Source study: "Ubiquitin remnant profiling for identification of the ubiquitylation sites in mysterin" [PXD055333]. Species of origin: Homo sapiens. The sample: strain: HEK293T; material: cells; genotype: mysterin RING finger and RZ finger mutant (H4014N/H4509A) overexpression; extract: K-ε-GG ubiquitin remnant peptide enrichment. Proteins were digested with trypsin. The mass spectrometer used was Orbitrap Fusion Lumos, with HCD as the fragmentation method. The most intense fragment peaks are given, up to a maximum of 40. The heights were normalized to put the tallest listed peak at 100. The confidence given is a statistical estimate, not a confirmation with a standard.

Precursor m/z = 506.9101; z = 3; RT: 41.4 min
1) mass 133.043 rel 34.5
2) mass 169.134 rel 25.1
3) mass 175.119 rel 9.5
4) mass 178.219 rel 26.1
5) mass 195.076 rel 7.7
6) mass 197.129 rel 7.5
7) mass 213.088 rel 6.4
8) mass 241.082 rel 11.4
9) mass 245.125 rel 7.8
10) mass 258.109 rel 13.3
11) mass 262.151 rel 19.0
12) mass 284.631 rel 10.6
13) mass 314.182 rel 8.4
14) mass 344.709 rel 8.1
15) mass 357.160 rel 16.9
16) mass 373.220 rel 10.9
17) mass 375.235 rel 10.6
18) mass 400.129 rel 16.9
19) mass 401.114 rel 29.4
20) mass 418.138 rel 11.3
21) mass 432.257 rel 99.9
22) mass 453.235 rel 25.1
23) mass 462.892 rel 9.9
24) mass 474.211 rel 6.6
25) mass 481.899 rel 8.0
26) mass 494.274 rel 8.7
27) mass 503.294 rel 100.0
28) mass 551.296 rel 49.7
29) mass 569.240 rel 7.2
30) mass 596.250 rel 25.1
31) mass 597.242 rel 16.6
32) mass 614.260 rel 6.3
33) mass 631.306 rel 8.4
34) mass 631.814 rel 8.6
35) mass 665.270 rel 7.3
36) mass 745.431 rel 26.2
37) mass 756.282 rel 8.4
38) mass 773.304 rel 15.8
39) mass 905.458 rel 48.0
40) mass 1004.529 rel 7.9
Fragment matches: 175.119 -> y1, 262.151 -> y2, 375.235 -> y3, 432.257 -> y4, 503.294 -> y5, 745.431 -> y6, 373.220 -> y6²⁺, 905.458 -> y7, 453.235 -> y7²⁺, 1004.529 -> y8, 551.296 -> y9²⁺, 631.306 -> y10²⁺, 258.109 -> b2, 418.138 -> b3, 614.260 -> b5, 245.125 -> y2-NH3, 241.082 -> b2-NH3, 400.129 -> b3-H2O, 401.114 -> b3-NH3, 596.250 -> b5-H2O, 756.282 -> b6-H2O, 169.134 -> internal-PV-CO, 197.129 -> internal-PV, 314.182 -> internal-K[GG]A, 357.160 -> internal-C[Carbamidomethyl]PV, 474.211 -> internal-C[Carbamidomethyl]K[GG]A, 133.043 -> immonium C(cam)
Best hit: QEC[Carbamidomethyl]PVC[Carbamidomethyl]K[GG]AGISR - secure
Theoretical neutral mass: 1517.7079 Da
Precursor error: +0.4 ppm
Explained intensity: 82%
Bonds covered: 10 of 11
From protein: E3 ubiquitin-protein ligase RNF5 (RNF5, Q99942)
Location: 62-73
Protein's organism: Homo sapiens
Order taken from the database: Q1-E2